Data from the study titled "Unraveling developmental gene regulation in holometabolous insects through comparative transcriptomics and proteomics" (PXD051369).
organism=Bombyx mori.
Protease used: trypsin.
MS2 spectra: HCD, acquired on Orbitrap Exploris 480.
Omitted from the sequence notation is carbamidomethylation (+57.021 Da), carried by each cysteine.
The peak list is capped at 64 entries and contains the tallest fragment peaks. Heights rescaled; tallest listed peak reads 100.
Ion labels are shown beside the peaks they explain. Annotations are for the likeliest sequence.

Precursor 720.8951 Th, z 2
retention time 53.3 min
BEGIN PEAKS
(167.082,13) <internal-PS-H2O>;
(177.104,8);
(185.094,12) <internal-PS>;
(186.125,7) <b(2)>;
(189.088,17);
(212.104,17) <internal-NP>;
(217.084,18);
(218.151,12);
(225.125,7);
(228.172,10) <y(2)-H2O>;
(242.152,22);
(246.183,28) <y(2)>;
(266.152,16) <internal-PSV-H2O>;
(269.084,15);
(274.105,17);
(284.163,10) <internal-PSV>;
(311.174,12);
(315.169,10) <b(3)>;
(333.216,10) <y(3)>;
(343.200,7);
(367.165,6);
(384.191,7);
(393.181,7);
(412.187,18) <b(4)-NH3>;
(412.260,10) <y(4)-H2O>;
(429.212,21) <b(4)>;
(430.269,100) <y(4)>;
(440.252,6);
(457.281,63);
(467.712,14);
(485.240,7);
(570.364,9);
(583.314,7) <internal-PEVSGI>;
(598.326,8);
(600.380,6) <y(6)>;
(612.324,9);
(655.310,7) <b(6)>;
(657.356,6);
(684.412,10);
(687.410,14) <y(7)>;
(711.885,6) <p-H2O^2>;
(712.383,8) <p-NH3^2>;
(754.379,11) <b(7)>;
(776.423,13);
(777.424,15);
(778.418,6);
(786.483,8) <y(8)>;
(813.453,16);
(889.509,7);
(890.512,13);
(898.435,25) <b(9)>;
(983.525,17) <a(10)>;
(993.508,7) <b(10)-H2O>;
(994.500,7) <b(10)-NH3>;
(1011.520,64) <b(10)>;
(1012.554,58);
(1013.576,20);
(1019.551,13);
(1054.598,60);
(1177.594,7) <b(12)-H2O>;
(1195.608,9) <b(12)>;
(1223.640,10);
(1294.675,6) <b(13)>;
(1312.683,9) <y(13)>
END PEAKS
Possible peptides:
1. KGQ[+0.9840]NPEVSGIPSVK: 75%
2. KGQN[+0.9840]PEVSGIPSVK: 25%
The doubt is over which residue is modified.
Measured neutral mass: 1439.776 Da